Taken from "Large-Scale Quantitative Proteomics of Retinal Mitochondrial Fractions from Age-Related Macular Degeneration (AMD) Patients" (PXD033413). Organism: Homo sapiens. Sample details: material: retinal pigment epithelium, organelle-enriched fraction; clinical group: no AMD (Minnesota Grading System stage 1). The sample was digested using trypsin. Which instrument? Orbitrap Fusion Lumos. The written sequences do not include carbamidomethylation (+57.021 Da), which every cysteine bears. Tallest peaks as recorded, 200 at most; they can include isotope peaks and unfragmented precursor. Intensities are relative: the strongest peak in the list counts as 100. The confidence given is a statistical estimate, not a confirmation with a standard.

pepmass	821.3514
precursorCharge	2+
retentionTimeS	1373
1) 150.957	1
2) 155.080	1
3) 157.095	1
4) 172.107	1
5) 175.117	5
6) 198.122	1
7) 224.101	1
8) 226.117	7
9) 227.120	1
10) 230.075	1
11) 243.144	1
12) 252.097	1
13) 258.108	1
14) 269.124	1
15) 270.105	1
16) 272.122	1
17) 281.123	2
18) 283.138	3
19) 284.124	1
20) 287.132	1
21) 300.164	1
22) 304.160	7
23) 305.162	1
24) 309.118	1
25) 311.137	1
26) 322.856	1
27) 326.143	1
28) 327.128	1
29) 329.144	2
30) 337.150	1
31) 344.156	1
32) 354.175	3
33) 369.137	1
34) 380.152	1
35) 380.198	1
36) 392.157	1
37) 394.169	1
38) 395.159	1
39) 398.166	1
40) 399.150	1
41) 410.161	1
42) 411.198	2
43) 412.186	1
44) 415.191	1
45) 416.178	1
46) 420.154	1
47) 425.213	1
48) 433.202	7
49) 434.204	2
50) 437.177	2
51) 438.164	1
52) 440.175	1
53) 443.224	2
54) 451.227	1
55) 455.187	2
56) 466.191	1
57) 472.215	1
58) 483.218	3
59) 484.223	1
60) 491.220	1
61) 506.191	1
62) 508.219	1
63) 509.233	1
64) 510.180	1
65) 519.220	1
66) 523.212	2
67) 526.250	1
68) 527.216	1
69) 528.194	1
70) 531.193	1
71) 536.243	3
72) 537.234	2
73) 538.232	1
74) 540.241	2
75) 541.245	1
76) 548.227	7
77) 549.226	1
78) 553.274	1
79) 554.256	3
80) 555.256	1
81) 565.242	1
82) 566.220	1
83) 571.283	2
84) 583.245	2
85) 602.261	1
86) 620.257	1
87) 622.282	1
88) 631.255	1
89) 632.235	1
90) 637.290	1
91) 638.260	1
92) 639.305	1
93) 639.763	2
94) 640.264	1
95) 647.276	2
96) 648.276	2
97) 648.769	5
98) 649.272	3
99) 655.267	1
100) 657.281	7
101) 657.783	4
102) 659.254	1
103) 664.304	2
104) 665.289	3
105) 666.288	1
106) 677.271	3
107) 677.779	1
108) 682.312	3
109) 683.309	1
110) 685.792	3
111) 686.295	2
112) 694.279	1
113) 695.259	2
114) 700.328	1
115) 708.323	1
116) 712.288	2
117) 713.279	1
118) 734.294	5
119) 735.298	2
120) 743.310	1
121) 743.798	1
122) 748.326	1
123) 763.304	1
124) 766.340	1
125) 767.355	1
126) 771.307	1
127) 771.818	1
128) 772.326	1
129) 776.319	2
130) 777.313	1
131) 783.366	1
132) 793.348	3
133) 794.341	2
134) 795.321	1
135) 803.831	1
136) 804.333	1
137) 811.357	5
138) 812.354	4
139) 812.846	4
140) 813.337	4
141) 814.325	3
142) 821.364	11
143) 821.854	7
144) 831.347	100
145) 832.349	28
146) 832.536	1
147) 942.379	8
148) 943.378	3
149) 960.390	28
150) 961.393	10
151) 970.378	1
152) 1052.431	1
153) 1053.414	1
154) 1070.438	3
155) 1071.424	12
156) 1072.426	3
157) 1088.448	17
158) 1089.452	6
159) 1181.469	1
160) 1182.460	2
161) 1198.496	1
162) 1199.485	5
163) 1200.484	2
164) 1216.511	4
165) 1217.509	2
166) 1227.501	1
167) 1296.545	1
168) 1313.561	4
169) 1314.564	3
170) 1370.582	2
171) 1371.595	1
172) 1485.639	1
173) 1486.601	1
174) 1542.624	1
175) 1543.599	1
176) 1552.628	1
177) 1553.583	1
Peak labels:
- y1, 175.12
- y2, 304.16
- y3, 433.20
- y4, 548.23
- y5, 677.27
- y6, 734.29
- y7, 831.35
- y7^2, 416.18
- y8, 960.39
- y9, 1088.45
- y10, 1216.51
- y11, 1313.56
- y11^2, 657.28
- y12, 1370.58
- y12^2, 685.79
- y13^2, 743.31
- y14, 1542.62
- y14^2, 771.82
- b2, 157.10
- b3, 272.12
- b4, 329.14
- b6, 554.26
- b7, 682.31
- b8, 811.36
- y2-17, 287.13
- y3-18, 415.19
- y5-18, 659.25
- y7-18, 813.34
- y7-17, 814.33
- y8-18, 942.38
- y9-18, 1070.44
- y9-17, 1071.42
- y10-18, 1198.50
- y10-17, 1199.49
- y11-17, 1296.55
- y11-17^2, 648.77
- y14-17^2, 763.30
- b4-18, 311.14
- b6-18, 536.24
- b6-17, 537.23
- b7-18, 664.30
- b7-17, 665.29
- b8-18, 793.35
- b8-17, 794.34
- a8, 783.37
- precursor-17^2, 812.85
- internal GP, 155.08
- internal PQ-28, 198.12
- internal PQ, 226.12
- internal GDG, 230.08
- internal QE, 258.11
- internal GPQ, 283.14
- internal EPG, 284.12
- internal GDGP, 327.13
- internal PQQ, 354.18
- internal DGPQ, 398.17
- internal PGED, 399.15
- internal GPQQ, 411.20
- internal PQQE, 483.22
- internal PGEDE, 528.19
- internal PQQEPG, 637.29
- internal PQ iso1, 227.12
- y2 iso1, 305.16
- y3 iso1, 434.20
- internal PQQE iso1, 484.22
- y4 iso1, 549.23
- b6 iso1, 555.26
- y11-17^2 iso1, 649.27
- y11^2 iso1, 657.78
- b7-17 iso1, 666.29
- y12^2 iso1, 686.30
- y6 iso1, 735.30
- y14^2 iso1, 772.33
- b8 iso1, 812.35
- y7 iso1, 832.35
- y8-18 iso1, 943.38
- y8 iso1, 961.39
- y9-17 iso1, 1072.43
- y9 iso1, 1089.45
- y10-17 iso1, 1200.48
- y10 iso1, 1217.51
- y11 iso1, 1314.56
- y12 iso1, 1371.60
Putative peptide: VGDGPQQEPGEDEER
Match probability: 0.99
Error: -1.9 ppm | Share of listed intensity explained: 79% | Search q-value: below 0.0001 | Protein: Chloride intracellular channel protein 6 (CLIC6, Q96NY7) | Protein positions: 359-373 | Species: Homo sapiens | Measured neutral mass: 1640.688 Da